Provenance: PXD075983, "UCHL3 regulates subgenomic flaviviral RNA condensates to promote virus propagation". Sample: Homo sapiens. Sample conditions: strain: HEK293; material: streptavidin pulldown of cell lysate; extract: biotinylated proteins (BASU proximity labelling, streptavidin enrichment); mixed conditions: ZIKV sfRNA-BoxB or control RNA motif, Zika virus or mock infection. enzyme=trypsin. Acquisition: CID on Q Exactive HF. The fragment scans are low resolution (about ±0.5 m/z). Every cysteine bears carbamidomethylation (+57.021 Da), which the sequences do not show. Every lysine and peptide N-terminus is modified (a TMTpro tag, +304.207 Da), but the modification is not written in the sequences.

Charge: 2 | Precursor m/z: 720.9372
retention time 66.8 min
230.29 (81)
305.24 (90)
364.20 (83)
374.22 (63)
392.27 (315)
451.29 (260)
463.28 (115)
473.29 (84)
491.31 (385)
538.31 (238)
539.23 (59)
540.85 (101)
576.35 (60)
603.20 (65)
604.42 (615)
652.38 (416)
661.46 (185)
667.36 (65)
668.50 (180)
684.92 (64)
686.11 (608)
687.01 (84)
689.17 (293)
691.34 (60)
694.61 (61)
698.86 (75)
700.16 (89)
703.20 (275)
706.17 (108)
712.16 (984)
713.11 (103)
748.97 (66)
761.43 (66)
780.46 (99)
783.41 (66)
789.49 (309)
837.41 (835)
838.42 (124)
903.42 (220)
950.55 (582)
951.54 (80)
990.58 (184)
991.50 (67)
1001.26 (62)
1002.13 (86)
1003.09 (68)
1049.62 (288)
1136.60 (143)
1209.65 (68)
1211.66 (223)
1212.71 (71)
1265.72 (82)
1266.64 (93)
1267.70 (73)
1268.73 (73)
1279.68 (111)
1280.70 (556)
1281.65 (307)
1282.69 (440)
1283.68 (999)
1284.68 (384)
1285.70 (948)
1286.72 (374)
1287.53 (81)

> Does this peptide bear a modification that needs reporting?
None.

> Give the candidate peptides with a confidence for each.
SVLGQNSK
Assignment confidence: firm

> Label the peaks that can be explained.
364.20 [a1], 392.27 [b1], 451.29 [y1], 463.28 [a2], 473.29 [b2-H2O], 491.31 [b2], 538.31 [y2], 539.23 [y2 M+1], 576.35 [a3], 604.42 [b3], 652.38 [y3], 661.46 [b4], 712.16 [p-H2O^2], 761.43 [a5], 780.46 [y4], 789.49 [b5], 837.41 [y5], 838.42 [y5 M+1], 903.42 [b6], 950.55 [y6], 951.54 [y6 M+1], 990.58 [b7], 991.50 [b7 M+1], 1049.62 [y7]

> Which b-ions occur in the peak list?
b1, b2, b3, b4, b5, b6 and b7.